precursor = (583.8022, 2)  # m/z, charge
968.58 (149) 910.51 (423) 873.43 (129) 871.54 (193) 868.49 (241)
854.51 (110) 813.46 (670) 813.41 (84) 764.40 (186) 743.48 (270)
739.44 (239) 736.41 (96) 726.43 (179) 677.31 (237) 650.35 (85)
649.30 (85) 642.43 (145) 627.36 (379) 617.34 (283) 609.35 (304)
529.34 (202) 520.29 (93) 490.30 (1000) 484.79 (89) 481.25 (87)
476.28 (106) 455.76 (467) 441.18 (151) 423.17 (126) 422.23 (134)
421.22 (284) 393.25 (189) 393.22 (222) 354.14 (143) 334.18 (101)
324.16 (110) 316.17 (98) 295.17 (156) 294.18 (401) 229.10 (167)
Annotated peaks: a2 = 229.10; y2 = 294.18; int. SVH = 324.16; int. VHP = 334.18; b3 = 354.14; y3 = 393.25; int. PSVH = 421.22; b4-H2O = 423.17; b4 = 441.18; y8 2+ = 455.76; int. HPVF = 481.25; y4 = 490.30; int. PSVHPV = 617.34; y5 = 627.36; b6 = 677.31; y6 = 726.43; y7 = 813.46; b8 = 873.43; y8 = 910.51
Leading candidate: C[Pyro-carbamidomethyl]LPSVHPVFK
Confidence: 75%
Neutral mass: 1165.590 Da

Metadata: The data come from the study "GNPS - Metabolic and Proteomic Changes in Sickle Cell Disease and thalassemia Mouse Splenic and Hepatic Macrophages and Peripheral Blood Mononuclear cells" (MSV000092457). Sample source (organism): Mus musculus. The sample: material: spleen macrophages; health: beta-thalassemia; genotype: Hbbth3/+ (heterozygous beta1/beta2 globin deletion). The digesting enzyme was trypsin. Tandem mass spectra were obtained on timsTOF Pro 2.